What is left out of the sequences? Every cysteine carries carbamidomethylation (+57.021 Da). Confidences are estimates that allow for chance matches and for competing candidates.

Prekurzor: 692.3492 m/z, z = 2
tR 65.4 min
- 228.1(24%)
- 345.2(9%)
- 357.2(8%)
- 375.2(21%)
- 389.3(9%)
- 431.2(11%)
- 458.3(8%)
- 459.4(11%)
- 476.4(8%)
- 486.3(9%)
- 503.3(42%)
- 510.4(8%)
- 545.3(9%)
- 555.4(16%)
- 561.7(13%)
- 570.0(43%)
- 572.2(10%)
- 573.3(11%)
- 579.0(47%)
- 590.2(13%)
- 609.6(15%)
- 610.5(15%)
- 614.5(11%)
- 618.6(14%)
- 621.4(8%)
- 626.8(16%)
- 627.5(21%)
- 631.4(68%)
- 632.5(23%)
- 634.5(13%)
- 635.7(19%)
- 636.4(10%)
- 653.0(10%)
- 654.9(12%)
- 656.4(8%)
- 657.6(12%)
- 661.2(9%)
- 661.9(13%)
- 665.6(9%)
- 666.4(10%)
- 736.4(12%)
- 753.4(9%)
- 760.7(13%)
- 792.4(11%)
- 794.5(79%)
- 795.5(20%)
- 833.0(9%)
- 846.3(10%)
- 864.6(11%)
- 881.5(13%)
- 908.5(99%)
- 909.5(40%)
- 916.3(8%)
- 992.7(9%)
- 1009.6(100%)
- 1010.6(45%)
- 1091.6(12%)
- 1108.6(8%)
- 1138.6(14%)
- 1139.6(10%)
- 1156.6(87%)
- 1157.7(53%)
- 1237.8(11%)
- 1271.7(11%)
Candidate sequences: {"INFTNYQNLEK": "99%"}
Formula: C62H94N16O20
Calculated mass: 1382.6830 Da
Precursor error: +0.6 ppm
Explained intensity: 71%
Observed mass: 1382.684 Da
Residues whose order the peaks leave open: I1-N2
Peak identities: 389.3 (y3+) | 503.3 (y4+) | 631.4 (y5+) | 794.5 (y6+) | 908.5 (y7+) | 1009.6 (y8+) | 1156.6 (y9+) | 579.0 (y9++) | 228.1 (b2+) | 375.2 (b3+) | 476.4 (b4+) | 753.4 (b6+) | 881.5 (b7+) | 1108.6 (b9+) | 1237.8 (b10+) | 486.3 (y4-NH3+) | 1138.6 (y9-H2O+) | 570.0 (y9-H2O++) | 357.2 (b3-H2O+) | 458.3 (b4-H2O+) | 459.4 (b4-NH3+) | 572.2 (b5-H2O+) | 573.3 (b5-NH3+) | 736.4 (b6-NH3+) | 1091.6 (b9-NH3+) | 632.5 (y5+ iso1) | 795.5 (y6+ iso1) | 909.5 (y7+ iso1) | 1010.6 (y8+ iso1) | 1139.6 (y9-H2O+ iso1) | 1157.7 (y9+ iso1)

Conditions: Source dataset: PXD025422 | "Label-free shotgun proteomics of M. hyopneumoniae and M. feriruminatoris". Species in the dataset: Mesomycoplasma hyopneumoniae 232 and Mycoplasma feriruminatoris. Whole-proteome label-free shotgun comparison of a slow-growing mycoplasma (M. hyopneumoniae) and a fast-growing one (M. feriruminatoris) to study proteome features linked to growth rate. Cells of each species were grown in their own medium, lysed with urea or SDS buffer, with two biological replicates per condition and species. Sample details: strain: 232; material: cells; medium: Hayflick medium without glucose with 0.5% sodium pyruvate; time: 48 h growth. The proteins underwent trypsin digestion. The peptide ions were fragmented by CID; the mass spectrometer was LTQ Orbitrap Velos. Fragment tolerance: 0.5 m/z.